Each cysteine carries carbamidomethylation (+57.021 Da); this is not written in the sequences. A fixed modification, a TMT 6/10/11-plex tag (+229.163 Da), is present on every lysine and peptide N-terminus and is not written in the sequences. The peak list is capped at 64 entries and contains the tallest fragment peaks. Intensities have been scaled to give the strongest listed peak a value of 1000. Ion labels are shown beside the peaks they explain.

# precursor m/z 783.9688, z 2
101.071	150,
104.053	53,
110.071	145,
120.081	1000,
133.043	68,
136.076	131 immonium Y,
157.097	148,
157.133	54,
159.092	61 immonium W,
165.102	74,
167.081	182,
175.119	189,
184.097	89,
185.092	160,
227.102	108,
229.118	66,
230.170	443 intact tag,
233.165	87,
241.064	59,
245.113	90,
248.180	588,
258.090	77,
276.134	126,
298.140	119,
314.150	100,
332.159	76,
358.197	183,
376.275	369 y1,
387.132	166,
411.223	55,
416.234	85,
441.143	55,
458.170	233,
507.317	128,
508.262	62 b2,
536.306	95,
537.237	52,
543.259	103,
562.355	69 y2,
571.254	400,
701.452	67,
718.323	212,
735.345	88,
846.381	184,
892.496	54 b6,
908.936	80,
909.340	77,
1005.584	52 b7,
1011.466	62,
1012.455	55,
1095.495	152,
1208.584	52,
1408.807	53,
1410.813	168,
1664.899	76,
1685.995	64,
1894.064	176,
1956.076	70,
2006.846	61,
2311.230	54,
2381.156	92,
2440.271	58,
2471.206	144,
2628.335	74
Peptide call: YDASILLWK, 90%
Precursor mass error: +0.5 ppm
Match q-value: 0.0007
From protein: Myelin protein zero-like protein 2 (MPZL2, O60487)
Protein positions: 104-112
Species: Homo sapiens

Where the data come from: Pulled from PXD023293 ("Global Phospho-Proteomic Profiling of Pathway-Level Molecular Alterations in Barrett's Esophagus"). Sample organism: Homo sapiens. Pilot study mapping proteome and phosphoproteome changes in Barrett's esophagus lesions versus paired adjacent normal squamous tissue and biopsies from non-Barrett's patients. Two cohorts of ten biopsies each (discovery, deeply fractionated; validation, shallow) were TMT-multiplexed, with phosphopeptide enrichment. Experimental condition: material: esophageal biopsy; multiplexed: Barrett's esophagus, paired adjacent normal and non-Barrett's control biopsies. The digesting enzyme was trypsin. Data were collected on Q Exactive HF-X. The peak lists were processed by MaxQuant, which moves fragments of known charge to their 1+ m/z.